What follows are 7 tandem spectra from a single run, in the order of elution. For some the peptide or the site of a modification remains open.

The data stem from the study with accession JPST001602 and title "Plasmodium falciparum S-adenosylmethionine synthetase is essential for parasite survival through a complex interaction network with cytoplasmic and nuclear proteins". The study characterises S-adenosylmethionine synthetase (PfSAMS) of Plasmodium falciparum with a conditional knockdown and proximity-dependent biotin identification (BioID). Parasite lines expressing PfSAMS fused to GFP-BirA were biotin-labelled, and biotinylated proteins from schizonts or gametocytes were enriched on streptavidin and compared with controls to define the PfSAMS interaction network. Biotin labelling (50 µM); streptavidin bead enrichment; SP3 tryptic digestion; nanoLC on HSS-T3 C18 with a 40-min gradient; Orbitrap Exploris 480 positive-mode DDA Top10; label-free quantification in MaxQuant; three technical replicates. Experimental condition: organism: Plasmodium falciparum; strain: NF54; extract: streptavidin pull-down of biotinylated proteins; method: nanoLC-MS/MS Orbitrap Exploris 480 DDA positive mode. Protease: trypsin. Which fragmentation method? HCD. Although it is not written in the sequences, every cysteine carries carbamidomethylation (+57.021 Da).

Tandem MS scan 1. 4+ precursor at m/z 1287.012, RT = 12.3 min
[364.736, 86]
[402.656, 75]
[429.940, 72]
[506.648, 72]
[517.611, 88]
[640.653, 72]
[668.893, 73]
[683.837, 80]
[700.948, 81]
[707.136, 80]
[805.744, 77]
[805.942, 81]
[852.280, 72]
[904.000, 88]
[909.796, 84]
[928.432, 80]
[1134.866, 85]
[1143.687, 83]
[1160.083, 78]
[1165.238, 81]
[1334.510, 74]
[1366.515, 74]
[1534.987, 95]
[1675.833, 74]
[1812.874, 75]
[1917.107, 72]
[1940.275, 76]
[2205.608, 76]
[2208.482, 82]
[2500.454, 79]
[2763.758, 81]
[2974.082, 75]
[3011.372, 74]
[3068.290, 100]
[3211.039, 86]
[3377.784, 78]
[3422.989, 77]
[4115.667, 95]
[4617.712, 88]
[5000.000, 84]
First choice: not identified

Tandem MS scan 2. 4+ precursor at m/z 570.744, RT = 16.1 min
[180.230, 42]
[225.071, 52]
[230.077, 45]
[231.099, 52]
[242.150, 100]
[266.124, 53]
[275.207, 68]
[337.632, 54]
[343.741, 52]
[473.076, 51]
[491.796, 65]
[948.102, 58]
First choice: LQVSNDDNMDDDNNHYDKK
Estimated probability: 60%
Fragment matches: 242.150: b2+, 275.207: y2+

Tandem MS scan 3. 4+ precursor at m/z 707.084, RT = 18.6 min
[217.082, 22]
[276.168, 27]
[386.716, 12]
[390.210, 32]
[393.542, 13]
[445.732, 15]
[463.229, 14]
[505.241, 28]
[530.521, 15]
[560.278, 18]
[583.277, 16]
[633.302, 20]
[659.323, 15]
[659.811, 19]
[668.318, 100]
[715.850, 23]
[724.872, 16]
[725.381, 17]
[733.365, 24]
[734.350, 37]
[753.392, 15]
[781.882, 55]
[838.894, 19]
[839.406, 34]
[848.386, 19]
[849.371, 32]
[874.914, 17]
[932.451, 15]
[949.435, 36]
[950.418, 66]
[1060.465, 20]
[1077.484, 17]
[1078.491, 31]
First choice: unidentified

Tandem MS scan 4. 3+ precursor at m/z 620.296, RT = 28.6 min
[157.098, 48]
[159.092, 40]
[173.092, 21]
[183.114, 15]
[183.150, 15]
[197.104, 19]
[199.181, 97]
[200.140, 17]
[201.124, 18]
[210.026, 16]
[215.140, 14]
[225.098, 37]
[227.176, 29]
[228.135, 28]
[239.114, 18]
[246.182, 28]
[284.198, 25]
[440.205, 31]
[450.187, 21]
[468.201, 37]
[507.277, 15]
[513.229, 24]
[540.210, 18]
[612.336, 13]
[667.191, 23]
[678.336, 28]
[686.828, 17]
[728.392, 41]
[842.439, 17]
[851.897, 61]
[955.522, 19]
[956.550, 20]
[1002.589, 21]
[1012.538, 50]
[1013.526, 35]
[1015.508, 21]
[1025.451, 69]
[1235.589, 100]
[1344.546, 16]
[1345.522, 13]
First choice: no reliable match

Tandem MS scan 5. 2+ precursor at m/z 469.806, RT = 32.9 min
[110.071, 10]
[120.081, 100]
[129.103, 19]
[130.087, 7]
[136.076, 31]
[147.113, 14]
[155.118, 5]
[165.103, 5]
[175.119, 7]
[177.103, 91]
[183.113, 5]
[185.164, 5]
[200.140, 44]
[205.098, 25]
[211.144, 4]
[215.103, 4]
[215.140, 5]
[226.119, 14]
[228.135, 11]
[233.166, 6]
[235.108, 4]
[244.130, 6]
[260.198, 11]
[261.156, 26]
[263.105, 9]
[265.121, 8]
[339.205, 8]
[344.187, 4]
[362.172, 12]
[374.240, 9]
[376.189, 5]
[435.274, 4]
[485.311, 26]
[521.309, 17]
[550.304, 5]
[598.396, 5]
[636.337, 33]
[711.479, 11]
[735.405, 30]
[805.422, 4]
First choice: NILLPQLK
Estimated probability: 90%
Modifications: none; Chemical formula: C44H79N11O11; Monoisotopic mass: 937.5961 Da; Bond coverage: 5 of 7; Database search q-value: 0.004
Fragment matches: 129.103: y1-H2O+, 130.087: y1-NH3+, 147.113: y1+, 200.140: a2+, 228.135: b2+, 260.198: y2+, 485.311: y4+, 598.396: y5+, 711.479: y6+
Probably mixed in: GFVDFLNK [z=2] - 205.098: b2+, 261.156: y2+, 374.240: y3+, 521.309: y4+, 636.337: y5+, 735.405: y6+

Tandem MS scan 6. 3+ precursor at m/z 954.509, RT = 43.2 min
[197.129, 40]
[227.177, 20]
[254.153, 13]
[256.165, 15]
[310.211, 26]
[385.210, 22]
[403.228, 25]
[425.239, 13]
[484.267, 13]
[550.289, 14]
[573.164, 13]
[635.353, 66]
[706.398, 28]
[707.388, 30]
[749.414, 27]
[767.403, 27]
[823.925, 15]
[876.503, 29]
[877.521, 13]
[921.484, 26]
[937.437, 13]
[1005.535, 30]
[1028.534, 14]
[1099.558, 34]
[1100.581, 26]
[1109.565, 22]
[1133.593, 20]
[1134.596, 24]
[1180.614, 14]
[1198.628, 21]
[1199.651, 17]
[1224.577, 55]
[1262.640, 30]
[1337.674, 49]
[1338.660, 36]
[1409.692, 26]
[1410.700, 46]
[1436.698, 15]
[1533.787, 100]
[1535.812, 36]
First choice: none found
Some peaks fit a peptide that may have been co-isolated: AALELFEQEGLAPYLSR [z=2] - 256.165: b3+, 385.210: b4+, 635.353: y5+, 1005.535: y9+, 1133.593: y10+, 1262.640: y11+

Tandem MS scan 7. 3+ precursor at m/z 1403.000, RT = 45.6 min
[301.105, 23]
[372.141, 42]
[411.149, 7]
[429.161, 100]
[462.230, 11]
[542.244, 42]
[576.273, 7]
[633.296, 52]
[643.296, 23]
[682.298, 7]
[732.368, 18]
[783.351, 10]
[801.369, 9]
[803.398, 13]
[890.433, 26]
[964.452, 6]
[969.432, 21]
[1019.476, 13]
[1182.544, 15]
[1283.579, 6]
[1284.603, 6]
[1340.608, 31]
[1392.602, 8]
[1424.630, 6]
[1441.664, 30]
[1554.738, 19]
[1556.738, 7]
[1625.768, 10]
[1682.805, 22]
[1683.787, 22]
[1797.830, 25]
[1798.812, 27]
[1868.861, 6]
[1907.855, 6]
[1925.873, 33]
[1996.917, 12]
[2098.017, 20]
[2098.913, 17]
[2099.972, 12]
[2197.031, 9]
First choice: unidentified